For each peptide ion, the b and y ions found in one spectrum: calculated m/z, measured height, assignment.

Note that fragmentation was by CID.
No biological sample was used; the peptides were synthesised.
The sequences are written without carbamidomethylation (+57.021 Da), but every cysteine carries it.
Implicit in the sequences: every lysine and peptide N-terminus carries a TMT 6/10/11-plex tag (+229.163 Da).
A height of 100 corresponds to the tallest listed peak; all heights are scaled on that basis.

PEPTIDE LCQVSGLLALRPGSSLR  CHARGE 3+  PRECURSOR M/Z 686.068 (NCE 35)
```text
288.2030   2 <y2>
308.6743   5 <y6++>
343.2543   14 <b1>
375.2350   2 <y3>
443.2669   5 <y8++>
462.2671   5 <y4>
478.7854   3 <y9++>
503.2849   13 <b2>
519.2885   3 <y5>
535.3275   5 <y10++>
591.8695   5 <y11++>
616.3413   100 <y6>
620.3802   14 <y12++>
631.3435   22 <b3>
663.8962   40 <y13++>
713.4304   16 <y14++>
720.9315   71 <b11++>
730.4119   17 <b4>
777.4597   19 <y15++>
797.9687   3 <b13++>
817.4440   10 <b5>
841.4847   17 <b14++>
857.4750   97 <y16++>
874.4654   40 <b6>
885.5265   44 <y8>
941.5427   89 <b16++>
956.5636   5 <y9>
987.5494   36 <b7>
1100.6335   13 <b8>
1171.6707   8 <b9>
1284.7548   6 <b10>
```

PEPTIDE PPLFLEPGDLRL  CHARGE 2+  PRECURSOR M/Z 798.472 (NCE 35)
```text
288.2030   16 <y2>
400.2191   6 <y7++>
401.2871   69 <y3>
456.7611   3 <y8++>
516.3140   1 <y4>
537.3598   6 <b3>
573.3355   3 <y5>
586.8373   5 <y10++>
635.3637   3 <y11++>
670.3882   45 <y6>
684.4282   25 <b4>
732.9243   59 <b11++>
912.5149   6 <y8>
926.5549   65 <b6>
1023.6076   1 <b7>
1059.5834   4 <y9>
1080.6292   1 <b8>
1172.6674   1 <y10>
1195.6560   100 <b9>
1269.7201   11 <y11>
1308.7401   3 <b10>
```

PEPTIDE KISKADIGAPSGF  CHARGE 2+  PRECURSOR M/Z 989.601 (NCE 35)
```text
407.1925   7 <y4>
535.2511   1 <y6>
587.4281   7 <b1>
648.3351   4 <y7>
665.9367   100 <b6++>
700.5121   4 <b2>
722.4788   16 <b7++>
750.9895   37 <b8++>
763.3621   2 <y8>
786.5081   65 <b9++>
787.5442   5 <b3>
835.0344   2 <b10++>
878.5504   8 <b11++>
907.0612   11 <b12++>
1144.8021   3 <b4>
1215.8392   2 <b5>
1278.6891   5 <y11>
1330.8661   13 <b6>
1391.7732   3 <y12>
1443.9502   2 <b7>
1500.9717   2 <b8>
1572.0088   9 <b9>
```

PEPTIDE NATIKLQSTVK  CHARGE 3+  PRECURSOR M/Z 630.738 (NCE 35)
```text
344.2131   27 <b1>
376.2757   58 <y1>
415.2502   22 <b2>
475.3441   35 <y2>
493.8236   100 <b5++>
516.2979   30 <b3>
550.3656   80 <b6++>
576.3918   38 <y3>
614.3949   98 <b7++>
657.9109   52 <b8++>
663.4238   90 <y4>
687.9579   35 <y8++>
708.4348   52 <b9++>
738.4817   58 <y9++>
757.9689   50 <b10++>
774.0002   60 <y10++>
791.4824   35 <y5>
904.5665   35 <y6>
986.6399   2 <b5>
1099.7240   5 <b6>
1227.7825   5 <b7>
1261.8243   2 <y7>
```

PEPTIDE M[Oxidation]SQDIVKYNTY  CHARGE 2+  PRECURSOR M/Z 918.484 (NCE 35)
```text
377.2056   6 <b1>
464.2376   4 <b2>
560.2351   1 <y4>
592.2962   8 <b3>
638.8704   38 <b7++>
686.8691   2 <y9++>
707.3232   64 <b4>
720.4020   45 <b8++>
777.4235   64 <b9++>
820.4072   20 <b5>
827.9474   77 <b10++>
1016.5614   27 <y6>
1129.6455   100 <y7>
1244.6724   13 <y8>
1276.7335   4 <b7>
1372.7310   7 <y9>
1459.7631   19 <y10>
```